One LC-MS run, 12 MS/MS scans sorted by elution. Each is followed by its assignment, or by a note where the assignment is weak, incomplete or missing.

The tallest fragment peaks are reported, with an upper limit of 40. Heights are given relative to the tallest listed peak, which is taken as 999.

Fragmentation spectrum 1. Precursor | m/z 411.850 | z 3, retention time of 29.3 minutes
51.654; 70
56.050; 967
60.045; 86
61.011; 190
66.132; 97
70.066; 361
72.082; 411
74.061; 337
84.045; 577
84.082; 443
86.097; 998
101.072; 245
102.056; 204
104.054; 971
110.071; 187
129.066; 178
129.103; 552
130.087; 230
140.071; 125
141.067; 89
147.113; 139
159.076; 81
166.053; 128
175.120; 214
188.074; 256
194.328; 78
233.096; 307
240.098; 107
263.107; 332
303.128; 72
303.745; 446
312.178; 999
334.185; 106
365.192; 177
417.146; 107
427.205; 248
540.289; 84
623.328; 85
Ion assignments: 312.178 [y2]; 86.097 [imm L/I]; 104.054 [imm M]; 84.045 [imm E-H2O]; 74.061 [imm T]; 233.096 [a2]; 427.205 [y3]; 101.072 [imm Q]; 175.120 [y1]; 102.056 [imm E]; 110.071 [imm H]; 623.328 [y5-CH4SO]; 540.289 [y4]
Ranked matches:
* MEQGTM[Oxidation]IDHR (about even)
* M[Oxidation]EQGTMIDHR (less likely)
The doubt is over which residue is modified.

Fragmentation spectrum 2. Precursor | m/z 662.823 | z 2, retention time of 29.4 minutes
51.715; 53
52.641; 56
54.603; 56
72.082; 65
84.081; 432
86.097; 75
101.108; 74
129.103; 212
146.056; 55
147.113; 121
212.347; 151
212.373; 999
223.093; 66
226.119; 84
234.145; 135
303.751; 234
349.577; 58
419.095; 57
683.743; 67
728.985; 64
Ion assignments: 84.081 [imm K-NH3]; 129.103 [y1-H2O]; 234.145 [y2]; 147.113 [y1]; 226.119 [b2-H2O]; 101.108 [a1]; 72.082 [imm V]
Ranked matches:
* KDVQVQYDDSK (about even)

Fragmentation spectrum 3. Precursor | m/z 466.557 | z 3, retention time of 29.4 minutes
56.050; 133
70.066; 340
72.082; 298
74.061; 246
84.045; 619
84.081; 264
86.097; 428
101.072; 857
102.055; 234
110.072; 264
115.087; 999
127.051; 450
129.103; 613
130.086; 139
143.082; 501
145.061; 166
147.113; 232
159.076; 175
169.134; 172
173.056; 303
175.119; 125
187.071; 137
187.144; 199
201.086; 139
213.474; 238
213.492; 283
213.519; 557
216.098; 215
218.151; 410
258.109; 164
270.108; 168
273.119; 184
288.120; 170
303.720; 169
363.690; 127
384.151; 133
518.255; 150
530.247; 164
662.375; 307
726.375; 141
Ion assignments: 101.072 [imm Q]; 84.045 [imm Q-NH3]; 70.066 [imm P]; 662.375 [y6-CH4SO]; 173.056 [b2]; 72.082 [imm V]; 110.072 [imm H]; 273.119 [a3]; 145.061 [a2]; 530.247 [y4]; 726.375 [y6]; 363.690 [y6++]; 175.119 [y1]
Ranked matches:
* GDQSQGVPVHAM[Oxidation]R (about even)

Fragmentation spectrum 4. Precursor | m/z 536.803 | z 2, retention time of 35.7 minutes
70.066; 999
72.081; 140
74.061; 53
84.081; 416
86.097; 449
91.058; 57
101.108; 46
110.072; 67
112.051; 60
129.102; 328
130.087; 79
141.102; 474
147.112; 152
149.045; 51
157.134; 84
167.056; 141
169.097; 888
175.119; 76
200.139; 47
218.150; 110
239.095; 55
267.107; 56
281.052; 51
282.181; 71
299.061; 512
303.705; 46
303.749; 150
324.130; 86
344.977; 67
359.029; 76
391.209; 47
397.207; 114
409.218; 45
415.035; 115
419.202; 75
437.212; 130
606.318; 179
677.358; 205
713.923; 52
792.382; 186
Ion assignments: 86.097 [imm L/I]; 84.081 [imm K-NH3]; 129.102 [y1-H2O]; 147.112 [y1]; 218.150 [y2]; 130.087 [y1-NH3]; 200.139 [b2]; 101.108 [a1]
Ranked matches:
* KAQLDADIAK (about even)

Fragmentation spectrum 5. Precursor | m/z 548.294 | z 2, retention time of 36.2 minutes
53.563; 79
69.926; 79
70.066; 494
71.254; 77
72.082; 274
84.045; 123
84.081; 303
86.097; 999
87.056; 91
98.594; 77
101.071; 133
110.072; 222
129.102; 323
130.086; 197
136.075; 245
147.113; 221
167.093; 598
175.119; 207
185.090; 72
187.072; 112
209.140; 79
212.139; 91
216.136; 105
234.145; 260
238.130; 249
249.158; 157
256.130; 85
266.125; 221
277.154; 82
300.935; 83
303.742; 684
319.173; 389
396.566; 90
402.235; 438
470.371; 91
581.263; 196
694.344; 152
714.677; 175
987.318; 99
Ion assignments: -
Ranked matches: no reliable match

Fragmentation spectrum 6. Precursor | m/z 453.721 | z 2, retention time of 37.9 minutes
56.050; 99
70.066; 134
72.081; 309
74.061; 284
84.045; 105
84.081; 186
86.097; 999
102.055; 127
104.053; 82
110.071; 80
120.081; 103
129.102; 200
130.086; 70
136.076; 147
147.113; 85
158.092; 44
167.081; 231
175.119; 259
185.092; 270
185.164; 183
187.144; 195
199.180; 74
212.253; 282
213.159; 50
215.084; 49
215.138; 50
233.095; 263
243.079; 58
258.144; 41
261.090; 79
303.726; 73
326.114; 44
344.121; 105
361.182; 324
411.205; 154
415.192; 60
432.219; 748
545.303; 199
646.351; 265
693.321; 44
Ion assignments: 86.097 [imm L/I]; 432.219 [y4]; 361.182 [y3]; 74.061 [imm T]; 646.351 [y6]; 233.095 [a2]; 175.119 [y1]; 545.303 [y5]; 187.144 [int(TL-CO)]; 102.055 [a1]; 84.045 [imm E-H2O]; 104.053 [imm M]; 261.090 [b2]; 415.192 [y4-NH3]; 243.079 [b2-H2O]; 215.138 [int(TL)]; 158.092 [y1-NH3]
Ranked matches:
* EMTLAGER (highly likely)
Monoisotopic mass: 905.4277 Da
Stretches of unproven order: E1-M2, G6-E7

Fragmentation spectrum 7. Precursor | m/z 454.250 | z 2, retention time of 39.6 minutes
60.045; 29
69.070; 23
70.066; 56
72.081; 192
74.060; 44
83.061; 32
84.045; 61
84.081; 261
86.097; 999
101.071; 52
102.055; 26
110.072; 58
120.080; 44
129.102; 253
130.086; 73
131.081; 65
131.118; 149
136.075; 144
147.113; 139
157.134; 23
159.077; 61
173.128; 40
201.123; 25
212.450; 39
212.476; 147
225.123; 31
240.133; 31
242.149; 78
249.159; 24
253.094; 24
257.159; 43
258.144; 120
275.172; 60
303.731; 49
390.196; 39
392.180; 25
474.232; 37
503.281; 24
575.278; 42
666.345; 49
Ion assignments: 86.097 [imm L/I]; 84.081 [imm K-NH3]; 129.102 [y1-H2O]; 136.075 [imm Y]; 147.113 [y1]; 258.144 [y2-NH3]; 242.149 [b2]; 130.086 [y1-NH3]; 84.045 [imm Q-NH3]; 275.172 [y2]; 101.071 [imm Q]; 666.345 [y5]; 257.159 [y2-H2O]; 390.196 [y3]; 225.123 [b2-NH3]; 392.180 [int(YLD)]; 503.281 [y4]
Ranked matches:
* LQYLDQK (highly likely)
Monoisotopic mass: 906.4811 Da
Stretches of unproven order: L1-Q2

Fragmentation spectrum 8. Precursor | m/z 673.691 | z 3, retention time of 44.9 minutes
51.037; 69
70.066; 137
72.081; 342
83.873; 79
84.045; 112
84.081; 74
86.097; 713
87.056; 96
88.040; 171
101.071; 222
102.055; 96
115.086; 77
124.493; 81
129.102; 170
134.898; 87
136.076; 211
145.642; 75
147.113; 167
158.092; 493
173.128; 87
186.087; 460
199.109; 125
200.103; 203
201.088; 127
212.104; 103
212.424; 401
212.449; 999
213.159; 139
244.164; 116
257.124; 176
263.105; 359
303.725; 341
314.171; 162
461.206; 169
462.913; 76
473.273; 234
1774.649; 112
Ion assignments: -
Ranked matches: no reliable match

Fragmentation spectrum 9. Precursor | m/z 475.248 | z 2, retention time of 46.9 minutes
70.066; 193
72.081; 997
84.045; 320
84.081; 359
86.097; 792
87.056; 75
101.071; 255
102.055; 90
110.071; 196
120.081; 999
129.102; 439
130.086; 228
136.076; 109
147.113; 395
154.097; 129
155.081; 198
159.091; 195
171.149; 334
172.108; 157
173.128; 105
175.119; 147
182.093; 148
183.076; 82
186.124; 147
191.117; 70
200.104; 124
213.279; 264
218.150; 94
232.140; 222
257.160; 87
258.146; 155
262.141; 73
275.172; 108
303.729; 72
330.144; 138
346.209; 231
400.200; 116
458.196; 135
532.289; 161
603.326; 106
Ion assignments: 120.081 [imm F]; 129.102 [y1-H2O]; 147.113 [y1]; 84.081 [imm K-NH3]; 84.045 [imm Q-NH3]; 101.071 [a1]; 346.209 [y3]; 130.086 [y1-NH3]; 159.091 [imm W]; 532.289 [y4]; 172.108 [a2]; 258.146 [y2-NH3]; 182.093 [b2-H2O]; 330.144 [b3-NH3]; 200.104 [b2]; 400.200 [b4-H2O]; 275.172 [y2]; 603.326 [y5]; 257.160 [y2-H2O]; 183.076 [b2-NH3]
Ranked matches:
* QAFAWAQK (almost certain)
Monoisotopic mass: 948.4818 Da
Species: Fructobacillus tropaeoli
Stretches of unproven order: Q1-A2

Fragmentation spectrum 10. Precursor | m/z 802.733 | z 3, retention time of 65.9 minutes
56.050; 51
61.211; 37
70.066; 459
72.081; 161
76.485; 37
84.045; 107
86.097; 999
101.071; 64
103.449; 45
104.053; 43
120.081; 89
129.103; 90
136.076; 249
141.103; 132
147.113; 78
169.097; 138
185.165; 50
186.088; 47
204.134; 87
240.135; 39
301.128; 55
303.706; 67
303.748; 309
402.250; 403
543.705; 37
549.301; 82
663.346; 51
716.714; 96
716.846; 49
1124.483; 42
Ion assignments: -
Ranked matches: no peptide assigned

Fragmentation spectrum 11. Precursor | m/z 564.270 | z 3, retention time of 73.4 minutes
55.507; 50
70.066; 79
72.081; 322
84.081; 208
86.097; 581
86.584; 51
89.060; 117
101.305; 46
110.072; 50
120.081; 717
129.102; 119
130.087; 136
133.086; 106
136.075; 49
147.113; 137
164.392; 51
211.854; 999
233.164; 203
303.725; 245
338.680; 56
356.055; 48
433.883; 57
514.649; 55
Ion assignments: -
Ranked matches: unknown

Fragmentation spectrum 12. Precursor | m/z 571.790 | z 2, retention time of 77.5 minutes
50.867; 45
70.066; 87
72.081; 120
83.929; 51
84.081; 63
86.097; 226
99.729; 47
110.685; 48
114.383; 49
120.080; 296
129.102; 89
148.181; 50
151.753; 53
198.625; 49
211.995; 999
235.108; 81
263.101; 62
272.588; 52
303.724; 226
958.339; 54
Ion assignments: -
Ranked matches: unidentified

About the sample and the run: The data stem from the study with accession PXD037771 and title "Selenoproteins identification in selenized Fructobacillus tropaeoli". Biological source: Fructobacillus tropaeoli. Recorded for this sample: strain: CRL 2034; material: cell-free extract; medium: MRSf; time: 24 h growth; extract: size-exclusion chromatography selenium peak fraction, trypsin digest. The proteins were cleaved with trypsin. Tandem mass spectra were obtained on Q Exactive HF by means of HCD fragmentation.